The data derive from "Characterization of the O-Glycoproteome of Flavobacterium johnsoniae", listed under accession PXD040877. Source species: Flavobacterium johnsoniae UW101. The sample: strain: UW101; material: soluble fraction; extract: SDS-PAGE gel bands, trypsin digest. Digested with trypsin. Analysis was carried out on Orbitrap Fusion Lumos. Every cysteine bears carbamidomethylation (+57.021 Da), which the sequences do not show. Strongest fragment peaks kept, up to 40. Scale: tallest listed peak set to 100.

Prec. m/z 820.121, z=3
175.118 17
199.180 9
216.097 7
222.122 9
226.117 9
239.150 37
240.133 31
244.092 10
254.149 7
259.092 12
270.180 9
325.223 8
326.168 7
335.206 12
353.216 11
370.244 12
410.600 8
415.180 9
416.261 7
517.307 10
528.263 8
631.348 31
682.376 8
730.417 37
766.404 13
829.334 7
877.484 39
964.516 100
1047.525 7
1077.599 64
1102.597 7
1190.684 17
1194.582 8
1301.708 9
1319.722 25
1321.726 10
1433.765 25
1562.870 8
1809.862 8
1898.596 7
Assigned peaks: y9+ (964.516); y10+ (1077.599); y8+ (877.484); y7+ (730.417); b2-H2O+ (239.150); y6+ (631.348); b2-NH3+ (240.133); y12+ (1319.722); y13+ (1433.765); y1+ (175.118); y11+ (1190.684); b7-H2O+ (766.404); internal EE (259.092); b3+ (370.244); b3-NH3+ (353.216); internal NE (244.092); y5+ (517.307); internal IGV (270.180); internal GVEE (415.180); y12-H2O+ (1301.708); b12-H2O++ (682.376); internal NT (216.097); y4+ (416.261)
Candidates, best first: {"QKIGVEELKNELLSFVNTGALR": 0.99}
Calculated mass: 2457.3591 Da
Share of listed intensity explained: 79%
Cleavages seen: 12 of 21
Protein: tRNA modification GTPase MnmE (mnmE, A5FGE0)
Stretches of unproven order: Q1-I3, G4-K9, G19-L21